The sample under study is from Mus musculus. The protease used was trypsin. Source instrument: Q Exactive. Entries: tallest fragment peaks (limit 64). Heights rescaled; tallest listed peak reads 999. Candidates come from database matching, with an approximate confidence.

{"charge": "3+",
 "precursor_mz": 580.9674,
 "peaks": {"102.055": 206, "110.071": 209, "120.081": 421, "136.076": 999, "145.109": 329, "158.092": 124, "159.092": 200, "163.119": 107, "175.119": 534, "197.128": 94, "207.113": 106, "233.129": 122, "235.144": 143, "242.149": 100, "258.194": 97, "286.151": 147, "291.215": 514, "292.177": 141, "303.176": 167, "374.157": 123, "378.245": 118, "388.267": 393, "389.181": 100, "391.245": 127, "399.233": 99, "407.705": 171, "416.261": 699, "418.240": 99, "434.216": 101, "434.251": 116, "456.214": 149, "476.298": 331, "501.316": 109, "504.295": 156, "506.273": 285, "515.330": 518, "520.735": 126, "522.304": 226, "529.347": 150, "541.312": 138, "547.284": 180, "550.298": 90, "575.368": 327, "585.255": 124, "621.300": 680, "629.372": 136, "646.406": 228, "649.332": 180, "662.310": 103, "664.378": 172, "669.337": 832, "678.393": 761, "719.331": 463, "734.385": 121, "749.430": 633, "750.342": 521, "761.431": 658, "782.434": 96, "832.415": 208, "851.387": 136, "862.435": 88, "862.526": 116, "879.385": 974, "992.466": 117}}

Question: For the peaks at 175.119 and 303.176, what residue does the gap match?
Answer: Observed difference: 128.057. Matching residue: glutamine (Q). Residue mass: 128.059.

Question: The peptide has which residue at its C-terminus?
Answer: Arginine, i.e. R.

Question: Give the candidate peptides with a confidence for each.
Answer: [iTRAQ4plex]-FVDDEELAYVIQR (99%)

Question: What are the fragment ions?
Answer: [(102.06, "Imm-E"), (120.08, "Imm-F"), (136.08, "Imm-Y"), (145.11, "intact tag"), (158.09, "y1-NH3"), (175.12, "y1"), (242.15, "internal IQ"), (286.15, "y2-NH3"), (292.18, "b1"), (303.18, "y2"), (391.25, "b2"), (399.23, "y3-NH3"), (416.26, "y3"), (506.27, "b3"), (515.33, "y4"), (621.30, "b4"), (678.39, "y5"), (749.43, "y6"), (750.34, "b5"), (851.39, "a6"), (879.39, "b6"), (992.47, "b7")]

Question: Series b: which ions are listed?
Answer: b1, b2, b3, b4, b5, b6 and b7.

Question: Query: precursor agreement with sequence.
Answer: The mass error is -2.8 ppm, as the calculated m/z is 580.9690.